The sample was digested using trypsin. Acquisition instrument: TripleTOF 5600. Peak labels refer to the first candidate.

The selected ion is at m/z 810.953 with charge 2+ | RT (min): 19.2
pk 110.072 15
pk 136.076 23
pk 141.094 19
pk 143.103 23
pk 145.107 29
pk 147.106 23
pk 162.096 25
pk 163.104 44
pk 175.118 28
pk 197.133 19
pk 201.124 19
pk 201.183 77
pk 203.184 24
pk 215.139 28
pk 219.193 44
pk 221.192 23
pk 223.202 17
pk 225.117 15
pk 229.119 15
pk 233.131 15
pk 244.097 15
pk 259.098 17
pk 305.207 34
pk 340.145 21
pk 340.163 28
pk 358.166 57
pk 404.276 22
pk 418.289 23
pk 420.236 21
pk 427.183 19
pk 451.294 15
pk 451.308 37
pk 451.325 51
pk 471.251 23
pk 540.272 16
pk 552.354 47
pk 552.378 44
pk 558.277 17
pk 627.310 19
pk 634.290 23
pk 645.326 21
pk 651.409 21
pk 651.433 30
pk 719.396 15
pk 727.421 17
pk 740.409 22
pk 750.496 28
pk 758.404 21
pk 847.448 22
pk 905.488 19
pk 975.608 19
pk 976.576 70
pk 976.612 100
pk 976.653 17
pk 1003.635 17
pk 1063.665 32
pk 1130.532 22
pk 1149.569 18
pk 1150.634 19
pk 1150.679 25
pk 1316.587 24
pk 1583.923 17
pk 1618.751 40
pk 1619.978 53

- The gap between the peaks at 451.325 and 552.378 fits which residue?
  It works out to 101.053, which fits threonine (T) (residue mass 101.048).

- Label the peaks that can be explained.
  976.612	y6
358.166	b3
451.325	y1
552.378	y2
215.139	a2
1150.679	y8
471.251	b4
627.310	b6-H2O
540.272	b5-H2O

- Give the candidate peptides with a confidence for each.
  ELDLSSPEVVTK(+304.21)
ID confidence: 0.99

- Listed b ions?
  b3 and b4.

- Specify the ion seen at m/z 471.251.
  The signal at m/z 471.251 corresponds to b4, namely the first 4 residues (ELDL), charge 1+.

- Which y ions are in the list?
  y1, y2, y6 and y8.